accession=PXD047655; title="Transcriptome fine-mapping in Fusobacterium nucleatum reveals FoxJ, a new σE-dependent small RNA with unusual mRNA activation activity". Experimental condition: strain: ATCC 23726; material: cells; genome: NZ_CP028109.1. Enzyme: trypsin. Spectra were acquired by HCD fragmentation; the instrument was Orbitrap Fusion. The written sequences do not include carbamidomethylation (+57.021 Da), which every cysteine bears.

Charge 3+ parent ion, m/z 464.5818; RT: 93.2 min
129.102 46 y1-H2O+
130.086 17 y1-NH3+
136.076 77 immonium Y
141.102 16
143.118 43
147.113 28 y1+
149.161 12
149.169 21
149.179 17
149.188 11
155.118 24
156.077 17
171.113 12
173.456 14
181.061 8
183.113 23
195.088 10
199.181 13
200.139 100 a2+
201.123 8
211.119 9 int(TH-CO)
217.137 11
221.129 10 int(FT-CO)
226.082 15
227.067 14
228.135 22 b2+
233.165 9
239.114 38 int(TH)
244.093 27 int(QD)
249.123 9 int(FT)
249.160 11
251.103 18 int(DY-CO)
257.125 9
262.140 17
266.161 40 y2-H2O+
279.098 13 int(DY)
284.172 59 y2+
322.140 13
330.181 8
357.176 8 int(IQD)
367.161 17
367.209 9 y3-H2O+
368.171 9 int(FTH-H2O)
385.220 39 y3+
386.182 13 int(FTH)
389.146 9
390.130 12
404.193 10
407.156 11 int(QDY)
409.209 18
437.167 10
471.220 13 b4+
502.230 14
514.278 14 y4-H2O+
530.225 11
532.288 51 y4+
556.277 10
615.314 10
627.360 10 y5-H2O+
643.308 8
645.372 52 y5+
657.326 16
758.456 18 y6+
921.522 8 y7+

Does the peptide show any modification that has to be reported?
No modifications to list.

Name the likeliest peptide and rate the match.
NIQDYLLFTHK [99%]

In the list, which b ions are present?
b2 and b4.

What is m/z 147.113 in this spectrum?
m/z 147.113 is due to y1+, that is, the last residue (K), charge 1+.

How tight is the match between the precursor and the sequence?
We calculate m/z 464.5821, so the error is -0.7 ppm.

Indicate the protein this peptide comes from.
Nicotinate-nucleotide--dimethylbenzimidazole phosphoribosyltransferase (cobT, Q8RF14), residues 284 to 294.